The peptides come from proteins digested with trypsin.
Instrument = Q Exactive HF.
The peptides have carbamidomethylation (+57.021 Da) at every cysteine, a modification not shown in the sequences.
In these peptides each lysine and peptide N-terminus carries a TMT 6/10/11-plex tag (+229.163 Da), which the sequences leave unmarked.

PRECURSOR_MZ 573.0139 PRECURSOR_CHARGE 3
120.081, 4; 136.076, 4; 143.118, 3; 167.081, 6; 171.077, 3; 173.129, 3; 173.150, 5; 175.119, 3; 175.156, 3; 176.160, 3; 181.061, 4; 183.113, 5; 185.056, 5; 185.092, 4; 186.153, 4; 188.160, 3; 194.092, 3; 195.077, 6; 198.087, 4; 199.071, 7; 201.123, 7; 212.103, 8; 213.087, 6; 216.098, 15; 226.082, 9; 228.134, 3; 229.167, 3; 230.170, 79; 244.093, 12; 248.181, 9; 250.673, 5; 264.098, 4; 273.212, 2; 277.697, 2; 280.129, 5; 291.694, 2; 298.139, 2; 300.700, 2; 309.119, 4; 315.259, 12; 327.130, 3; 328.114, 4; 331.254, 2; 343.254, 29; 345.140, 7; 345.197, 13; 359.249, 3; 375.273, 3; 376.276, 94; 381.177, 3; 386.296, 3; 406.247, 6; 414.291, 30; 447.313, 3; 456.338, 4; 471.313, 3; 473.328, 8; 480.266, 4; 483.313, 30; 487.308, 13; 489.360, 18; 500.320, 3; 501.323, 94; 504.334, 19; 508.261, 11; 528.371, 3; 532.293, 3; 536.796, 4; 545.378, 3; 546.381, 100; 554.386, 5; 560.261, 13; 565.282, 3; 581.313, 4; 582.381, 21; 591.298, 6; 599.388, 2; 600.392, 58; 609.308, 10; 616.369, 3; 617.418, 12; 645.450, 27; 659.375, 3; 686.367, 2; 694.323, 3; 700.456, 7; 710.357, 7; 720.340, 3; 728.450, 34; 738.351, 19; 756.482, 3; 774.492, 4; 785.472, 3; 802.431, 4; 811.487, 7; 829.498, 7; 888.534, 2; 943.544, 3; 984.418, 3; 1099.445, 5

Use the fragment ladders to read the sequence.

The precursor is at m/z 573.0139, its charge is 3+, and its neutral mass is 1716.020 Da.

y series read C-terminus first; origin at water plus a proton (19.018):
y1 376.276: +357.258 = K(+229.16)
y2 489.360: +113.084 = L/I
y3 546.381: +57.021 = G
y4 645.450: +99.069 = V
y5 774.492: +129.042 = E
y6 888.534: +114.042 = N
Between the last y ion and the whole peptide (MH+): 828.49 = residues not identified by this step

b ions in order from the N-terminus, measured from a proton (1.007):
b1 343.254: +342.247 = L/I with the terminal +229.16
b2 414.291: +71.037 = A
b3 501.323: +87.032 = S
b4 600.392: +99.069 = V
b5 728.450: +128.058 = Q
b6 829.498: +101.048 = T
b7 943.544: +114.046 = N

Peptide: IASVQTNEVGLK | calculated mass: 1716.019 Da. The masses do not tell L from I, so that choice is not read from the ladders.

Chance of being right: 0.99
Interpreted peaks:
  376.276 y1
  489.360 y2
  546.381 y3
  645.450 y4
  774.492 y5
  888.534 y6
  343.254 b1
  414.291 b2
  501.323 b3
  600.392 b4
  728.450 b5
  829.498 b6
  943.544 b7
  359.249 y1-NH3
  528.371 y3-H2O
  756.482 y5-H2O
  483.313 b3-H2O
  582.381 b4-H2O
  811.487 b6-H2O
  315.259 a1
  386.296 a2
  473.328 a3
  700.456 a5
  198.087 TN-H2O internal
  216.098 TN internal
  226.082 NE-H2O internal
  228.134 VQ internal
  244.093 NE internal
  327.130 TNE-H2O internal
  345.140 TNE internal
  230.170 tag ion